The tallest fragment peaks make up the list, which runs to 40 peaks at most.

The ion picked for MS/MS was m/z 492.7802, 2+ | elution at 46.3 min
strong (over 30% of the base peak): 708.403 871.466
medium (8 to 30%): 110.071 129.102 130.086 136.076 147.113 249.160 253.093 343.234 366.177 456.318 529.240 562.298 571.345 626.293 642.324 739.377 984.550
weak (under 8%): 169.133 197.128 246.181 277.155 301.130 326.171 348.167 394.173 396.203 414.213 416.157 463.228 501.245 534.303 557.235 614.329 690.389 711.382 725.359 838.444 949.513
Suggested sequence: LYHDLPVK
Est. probability: 99%
Chemical formula: C47H73N11O12 | Theoretical neutral mass: 983.5440 Da | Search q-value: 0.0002 | Observed mass: 983.546 Da
Peak annotations: 110.07 [imm H], 129.10 [y(1)-18], 130.09 [y(1)-17], 136.08 [imm Y], 147.11 [y(1)], 169.13 [internal PV-28], 197.13 [internal PV], 246.18 [y(2)], 249.16 [a(2)], 253.09 [internal HD], 277.16 [b(2)], 301.13 [internal YH], 326.17 [internal DLP], 343.23 [y(3)], 366.18 [internal HDL], 396.20 [b(3)-18], 414.21 [b(3)], 416.16 [internal YHD], 456.32 [y(4)], 463.23 [internal HDLP], 501.25 [a(4)], 529.24 [b(4)], 571.35 [y(5)], 614.33 [a(5)], 642.32 [b(5)], 690.39 [y(6)-18], 708.40 [y(6)], 711.38 [a(6)], 739.38 [b(6)], 838.44 [b(7)], 871.47 [y(7)], 984.55 [prec]

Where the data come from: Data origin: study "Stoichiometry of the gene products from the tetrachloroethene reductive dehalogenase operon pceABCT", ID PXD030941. Digestion enzyme: trypsin. Instrument = Orbitrap Exploris 480.